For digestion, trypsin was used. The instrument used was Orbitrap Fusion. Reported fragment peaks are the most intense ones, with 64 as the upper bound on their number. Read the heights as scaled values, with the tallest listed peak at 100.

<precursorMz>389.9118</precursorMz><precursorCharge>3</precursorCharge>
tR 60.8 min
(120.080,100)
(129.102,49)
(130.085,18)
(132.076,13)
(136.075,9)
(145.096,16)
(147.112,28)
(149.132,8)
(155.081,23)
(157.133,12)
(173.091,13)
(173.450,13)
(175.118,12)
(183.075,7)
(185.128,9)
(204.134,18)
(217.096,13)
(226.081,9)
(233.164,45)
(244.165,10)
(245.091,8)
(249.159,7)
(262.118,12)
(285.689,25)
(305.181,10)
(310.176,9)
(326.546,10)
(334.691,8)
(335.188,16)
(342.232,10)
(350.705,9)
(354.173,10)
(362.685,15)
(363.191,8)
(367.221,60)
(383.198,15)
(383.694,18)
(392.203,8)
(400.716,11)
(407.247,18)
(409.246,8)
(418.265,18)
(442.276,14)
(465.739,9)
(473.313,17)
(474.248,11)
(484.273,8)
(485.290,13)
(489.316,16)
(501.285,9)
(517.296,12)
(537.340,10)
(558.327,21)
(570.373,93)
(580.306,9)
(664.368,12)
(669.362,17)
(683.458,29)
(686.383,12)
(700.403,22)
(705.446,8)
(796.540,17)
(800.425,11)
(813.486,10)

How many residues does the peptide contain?
Number of residues: 11.

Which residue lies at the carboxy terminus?
Lysine, i.e. K.

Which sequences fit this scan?
ATQAILPLRGK
Probability correct: 0.99

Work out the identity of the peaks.
y(1) +K = 147.11; y(2) +G = 204.13; y(4) +LR = 473.31; y(5) +P = 570.37; y(5)++ = 285.69; y(6) +L = 683.46; y(6)++ = 342.23; y(7) +I = 796.54; b(2) +AT = 173.09; y(1)-H2O = 129.10; y(1)-NH3 = 130.09; b(2)-H2O = 155.08; b(4)-H2O = 354.17; a(2) = 145.10
Apparently also in the isolation window: EAGVIYKVYK (3+), giving y(2) = 310.18; y(3) = 409.25; y(4) = 537.34; y(5) = 700.40; y(6) = 813.49